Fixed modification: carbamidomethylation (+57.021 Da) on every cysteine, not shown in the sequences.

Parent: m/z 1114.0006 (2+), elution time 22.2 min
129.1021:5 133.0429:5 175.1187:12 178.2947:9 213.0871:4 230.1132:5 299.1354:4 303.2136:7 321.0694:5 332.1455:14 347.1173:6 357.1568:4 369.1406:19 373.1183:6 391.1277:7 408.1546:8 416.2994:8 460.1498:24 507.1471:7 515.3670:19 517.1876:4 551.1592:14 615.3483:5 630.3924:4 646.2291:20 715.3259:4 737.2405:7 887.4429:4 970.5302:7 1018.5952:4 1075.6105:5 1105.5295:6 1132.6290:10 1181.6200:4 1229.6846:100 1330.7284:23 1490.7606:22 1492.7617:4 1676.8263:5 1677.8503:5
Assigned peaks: 133.04 Imm-C(cam), 175.12 y1, 213.09 b2-H2O, 299.14 PGGS internal, 303.21 y2, 321.07 CC internal, 347.12 CW internal, 373.12 b3-H2O, 391.13 b3, 416.30 y3, 507.15 CCW internal, 515.37 y4, 551.16 b4, 615.35 y12²⁺, 630.39 y5, 737.24 b5, 1018.60 y9, 1075.61 y10, 1132.63 y11, 1229.68 y12, 1330.73 y13, 1490.76 y14, 1676.83 y15
Sequence: (+42.01)-STCCWCTPGGSSTIDVLKR
Estimated confidence: 99%
Also possible: none
Mods: acetylation on the N-terminus
Theoretical neutral mass: 2225.9868 Da
Error: -0.1 ppm
Matched intensity: 66%
Stretches of unproven order: S1-C3, S11-I14

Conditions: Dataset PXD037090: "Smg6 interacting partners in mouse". The sample comes from Mus musculus. Sample conditions: material: chromatoid body from testis; genotype: control (Smg6 floxed, Ngn3-Cre negative); extract: DDX4 immunoprecipitation (chromatoid body isolation). Enzymatic digestion was performed using trypsin. For these measurements the instrument was LTQ Orbitrap Elite and fragmentation was done by HCD.